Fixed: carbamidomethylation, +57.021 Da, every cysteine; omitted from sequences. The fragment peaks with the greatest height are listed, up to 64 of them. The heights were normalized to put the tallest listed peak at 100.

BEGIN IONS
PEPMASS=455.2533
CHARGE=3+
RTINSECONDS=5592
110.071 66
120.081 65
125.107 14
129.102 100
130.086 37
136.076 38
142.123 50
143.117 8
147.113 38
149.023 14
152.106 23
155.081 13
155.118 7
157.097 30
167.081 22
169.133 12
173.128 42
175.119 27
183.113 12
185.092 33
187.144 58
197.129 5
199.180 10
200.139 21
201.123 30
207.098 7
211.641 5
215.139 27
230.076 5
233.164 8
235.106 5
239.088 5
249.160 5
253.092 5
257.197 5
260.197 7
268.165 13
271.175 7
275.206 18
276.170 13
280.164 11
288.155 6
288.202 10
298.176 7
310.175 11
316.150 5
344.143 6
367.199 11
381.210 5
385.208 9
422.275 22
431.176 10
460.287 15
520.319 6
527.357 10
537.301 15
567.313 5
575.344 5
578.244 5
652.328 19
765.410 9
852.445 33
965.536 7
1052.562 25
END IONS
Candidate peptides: {"LTPSLSLDDFKK": "very high, 99%"}
Molecular formula: C62H102N14O20; Theoretical neutral mass: 1362.7395 Da; Matched intensity: 46%; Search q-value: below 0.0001; Residues the ladder does not order: L1-T2
Peak assignments:
y1-H2O+: 129.102
imm. F: 120.081
a2+: 187.144
y1+: 147.113
y1-NH3+: 130.086
y7+: 852.445
b2+: 215.139
y9+: 1052.562
y3+: 422.275
y5+: 652.328
y2+: 275.206
y4+: 537.301
internal-PSL-H2O: 280.164
internal-SLDD: 431.176
internal-PSLS: 385.208
y6+: 765.410
y8+: 965.536
internal-PSL: 298.176
internal-SLS: 288.155
internal-LDD: 344.143
b4-H2O+: 381.210
b2-H2O+: 197.129
internal-SLD: 316.150
y3++: 211.641
y2-H2O+: 257.197

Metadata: The sample was obtained from Schistosoma mansoni. Experimental condition: material: male posterior third (back end); time: adult, 45 days after mouse infection; sex: male. enzyme=trypsin.